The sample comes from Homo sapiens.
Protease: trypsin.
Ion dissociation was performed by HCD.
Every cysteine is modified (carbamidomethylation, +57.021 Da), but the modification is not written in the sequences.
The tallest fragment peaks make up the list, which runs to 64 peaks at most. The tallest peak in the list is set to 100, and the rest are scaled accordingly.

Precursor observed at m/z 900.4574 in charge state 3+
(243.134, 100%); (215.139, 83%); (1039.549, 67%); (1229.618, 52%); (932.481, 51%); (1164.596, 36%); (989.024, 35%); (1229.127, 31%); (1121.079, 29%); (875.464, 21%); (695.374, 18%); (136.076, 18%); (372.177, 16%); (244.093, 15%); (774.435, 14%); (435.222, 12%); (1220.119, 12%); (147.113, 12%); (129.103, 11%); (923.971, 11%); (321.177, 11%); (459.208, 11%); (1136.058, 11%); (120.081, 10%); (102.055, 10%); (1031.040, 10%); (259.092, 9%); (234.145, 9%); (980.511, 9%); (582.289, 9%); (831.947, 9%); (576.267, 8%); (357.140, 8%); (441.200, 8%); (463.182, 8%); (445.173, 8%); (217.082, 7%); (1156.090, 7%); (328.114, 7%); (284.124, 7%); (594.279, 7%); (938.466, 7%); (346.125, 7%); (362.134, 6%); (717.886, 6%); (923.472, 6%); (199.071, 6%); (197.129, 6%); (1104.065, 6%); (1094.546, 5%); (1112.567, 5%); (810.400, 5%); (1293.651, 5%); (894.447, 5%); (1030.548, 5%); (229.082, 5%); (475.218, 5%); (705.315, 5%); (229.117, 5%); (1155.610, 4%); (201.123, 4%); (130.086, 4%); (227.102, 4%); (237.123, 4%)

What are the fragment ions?
147.113	y1
234.145	y2
321.177	y3
435.222	y4
582.289	y5
695.374	y6
810.400	y7
938.466	y8
1094.546	y10
717.886	y13^2
774.435	y14^2
831.947	y15^2
875.464	y16^2
932.481	y17^2
989.024	y18^2
1039.549	y19^2
1121.079	y20^2
1164.596	y21^2
1229.127	y22^2
243.134	b2
372.177	b3
459.208	b4
129.103	y1-H2O
130.086	y1-NH3
923.472	y17-H2O^2
923.971	y17-NH3^2
980.511	y18-NH3^2
1030.548	y19-H2O^2
1031.040	y19-NH3^2
1112.567	y20-NH3^2
1156.090	y21-NH3^2
1220.119	y22-H2O^2
441.200	b4-H2O
705.315	b6-H2O
215.139	a2
894.447	parent-H2O^3
199.071	int(ES-H2O)
201.123	int(DL-CO)
217.082	int(ES)
229.117	int(DL)
244.093	int(QD)
259.092	int(EE)
328.114	int(EES-H2O)
346.125	int(EES)
102.055	E immonium
120.081	F immonium
136.076	Y immonium
1229.618	y22^2+i

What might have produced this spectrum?
LEESYTLNSDLARLGVQDLFNSSK
Posterior probability: 99%
Other candidates: none in contention

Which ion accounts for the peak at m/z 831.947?
The m/z 831.947 peak is y15^2, meaning the last 15 residues (DLARLGVQDLFNSSK), charge 2+.

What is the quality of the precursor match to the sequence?
The error is +2.0 ppm, given a calculated m/z of 900.4556.

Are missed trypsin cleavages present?
n = 1; after R13.